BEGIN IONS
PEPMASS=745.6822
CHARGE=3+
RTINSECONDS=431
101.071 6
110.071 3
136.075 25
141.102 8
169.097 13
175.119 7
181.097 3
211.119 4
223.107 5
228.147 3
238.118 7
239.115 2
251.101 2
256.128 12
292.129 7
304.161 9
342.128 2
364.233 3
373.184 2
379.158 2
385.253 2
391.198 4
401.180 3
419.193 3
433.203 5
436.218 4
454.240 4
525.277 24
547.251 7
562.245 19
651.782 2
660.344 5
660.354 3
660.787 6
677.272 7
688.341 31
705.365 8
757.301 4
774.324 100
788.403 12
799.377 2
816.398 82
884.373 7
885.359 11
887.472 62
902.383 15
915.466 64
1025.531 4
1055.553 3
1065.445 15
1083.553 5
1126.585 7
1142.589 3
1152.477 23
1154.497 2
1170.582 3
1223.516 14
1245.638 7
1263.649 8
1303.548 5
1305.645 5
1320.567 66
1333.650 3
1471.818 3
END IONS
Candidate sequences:
1. ARPEAYQVPASYQPDEEER (firm)
Modified residues: none
Elemental formula: C96H143N27O35
Theoretical neutral mass: 2234.0240 Da
Mass error: +0.3 ppm
Matched intensity: 91%
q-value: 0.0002
Residues whose order the peaks leave open: A1-R2, P3-E4
Ions assigned: 101.07 imm. Q; 136.08 imm. Y; 141.10 int(PA-CO); 169.10 int(PA); 175.12 y1+; 211.12 b2-NH3+; 223.11 int(SY-CO); 228.15 b2+; 238.12 int(PAS-H2O); 251.10 int(SY); 256.13 int(PAS); 292.13 int(YQ); 304.16 y2+; 342.13 int(PDE); 379.16 int(SYQ); 391.20 int(YQV); 419.19 int(PASY); 433.20 y3+; 454.24 b4+; 525.28 b5+; 547.25 int(PASYQ); 562.25 y4+; 651.78 y11-H2O++; 660.34 a6+; 660.79 y11++; 677.27 y5+; 688.34 b6+; 757.30 y6-NH3+; 774.32 y6+; 788.40 a7+; 799.38 b7-NH3+; 816.40 b7+; 884.37 y7-H2O+; 885.36 y7-NH3+; 887.47 a8+; 902.38 y7+; 915.47 b8+; 1065.45 y8+; 1083.55 b10+; 1142.59 a11+; 1152.48 y9+; 1170.58 b11+; 1223.52 y10+; 1303.55 y11-NH3+; 1320.57 y11+; 1333.65 b12+

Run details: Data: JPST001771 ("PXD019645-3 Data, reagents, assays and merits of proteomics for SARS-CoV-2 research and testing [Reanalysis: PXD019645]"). The sample: material: cells. Proteolytic enzyme: trypsin. Instrument of acquisition: Orbitrap Fusion Lumos.